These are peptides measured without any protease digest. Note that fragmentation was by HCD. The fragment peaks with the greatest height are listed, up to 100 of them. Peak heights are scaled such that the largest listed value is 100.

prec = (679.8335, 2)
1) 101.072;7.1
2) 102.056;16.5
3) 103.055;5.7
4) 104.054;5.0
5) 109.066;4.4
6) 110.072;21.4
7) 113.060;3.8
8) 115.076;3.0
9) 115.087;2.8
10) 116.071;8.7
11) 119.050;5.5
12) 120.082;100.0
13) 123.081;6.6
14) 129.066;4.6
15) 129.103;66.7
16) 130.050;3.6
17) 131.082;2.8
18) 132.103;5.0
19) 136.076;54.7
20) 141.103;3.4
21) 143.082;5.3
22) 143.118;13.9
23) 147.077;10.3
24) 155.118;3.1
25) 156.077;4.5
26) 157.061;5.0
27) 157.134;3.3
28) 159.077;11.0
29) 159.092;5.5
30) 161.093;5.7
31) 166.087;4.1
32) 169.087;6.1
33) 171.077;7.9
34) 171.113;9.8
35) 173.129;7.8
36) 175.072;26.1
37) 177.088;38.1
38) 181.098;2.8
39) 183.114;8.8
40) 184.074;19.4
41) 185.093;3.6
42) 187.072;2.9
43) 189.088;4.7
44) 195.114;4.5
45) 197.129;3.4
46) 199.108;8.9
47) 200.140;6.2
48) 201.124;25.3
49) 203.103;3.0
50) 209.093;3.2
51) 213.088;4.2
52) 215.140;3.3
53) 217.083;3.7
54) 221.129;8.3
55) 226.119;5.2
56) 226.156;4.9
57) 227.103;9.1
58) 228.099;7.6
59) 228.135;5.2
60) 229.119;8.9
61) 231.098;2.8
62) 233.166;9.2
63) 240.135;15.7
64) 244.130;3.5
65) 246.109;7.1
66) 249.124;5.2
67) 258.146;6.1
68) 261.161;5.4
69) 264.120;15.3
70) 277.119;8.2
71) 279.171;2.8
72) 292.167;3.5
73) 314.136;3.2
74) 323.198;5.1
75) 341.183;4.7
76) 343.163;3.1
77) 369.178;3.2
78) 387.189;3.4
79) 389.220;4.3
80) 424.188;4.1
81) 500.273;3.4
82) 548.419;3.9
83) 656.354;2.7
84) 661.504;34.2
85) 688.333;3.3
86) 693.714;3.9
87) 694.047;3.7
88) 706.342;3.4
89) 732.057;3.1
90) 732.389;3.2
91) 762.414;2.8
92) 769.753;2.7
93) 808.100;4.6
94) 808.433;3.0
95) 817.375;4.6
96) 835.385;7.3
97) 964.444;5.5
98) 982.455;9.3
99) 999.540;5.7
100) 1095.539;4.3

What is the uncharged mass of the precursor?
1357.652 Da, found by subtracting 1.00728 from the m/z and multiplying the difference by 2.

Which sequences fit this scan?
EKETAFEFLSSA
How sure: 99%
Lower-ranked matches: none found

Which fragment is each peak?
120.082 = F immonium; 177.088 = y2; 102.056 = a1; 240.135 = b2-H2O; 264.120 = y3; 159.077 = y2-H2O; 982.455 = b8; 835.385 = b7; 246.109 = y3-H2O; 258.146 = b2; 964.444 = b8-H2O; 817.375 = b7-H2O; 1095.539 = b9; 424.188 = int FEF; 387.189 = b3; 706.342 = b6; 688.333 = b6-H2O; 369.178 = b3-H2O

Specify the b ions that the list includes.
b2, b3, b6, b7, b8 and b9.